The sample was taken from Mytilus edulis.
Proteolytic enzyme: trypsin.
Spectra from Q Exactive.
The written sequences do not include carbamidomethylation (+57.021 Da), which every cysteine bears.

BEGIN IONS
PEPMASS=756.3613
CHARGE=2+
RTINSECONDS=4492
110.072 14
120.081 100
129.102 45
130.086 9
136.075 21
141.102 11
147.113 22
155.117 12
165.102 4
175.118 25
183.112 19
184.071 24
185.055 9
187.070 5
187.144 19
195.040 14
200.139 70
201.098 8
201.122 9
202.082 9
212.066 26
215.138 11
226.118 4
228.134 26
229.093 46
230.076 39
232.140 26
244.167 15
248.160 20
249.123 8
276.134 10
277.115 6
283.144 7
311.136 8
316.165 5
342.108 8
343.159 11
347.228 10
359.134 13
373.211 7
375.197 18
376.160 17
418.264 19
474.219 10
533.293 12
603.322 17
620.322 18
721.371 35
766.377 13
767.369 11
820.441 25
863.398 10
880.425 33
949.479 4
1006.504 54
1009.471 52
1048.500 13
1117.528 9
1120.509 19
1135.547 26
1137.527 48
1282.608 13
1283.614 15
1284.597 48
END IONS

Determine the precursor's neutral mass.
1510.708 Da, the result of (m/z minus 1.00728) times 2.

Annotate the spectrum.
120.08,immonium F
200.14,a(2)+
1009.47,y(8)+
1284.60,y(10)+
1137.53,y(9)+
880.43,y(7)+
228.13,b(2)+
175.12,y(1)+
136.08,immonium Y
1120.51,y(9)-NH3+
375.20,b(3)+
603.32,y(5)+
766.38,y(6)+
863.40,y(7)-NH3+

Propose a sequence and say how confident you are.
NLFQENYNNSIR (almost certain)

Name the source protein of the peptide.
E1 ubiquitin-activating enzyme (MEDL_52832, A0A8S3U3H1), residues 726 to 737 (other genes whose proteins hold it: 1).

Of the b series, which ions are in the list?
b2 and b3.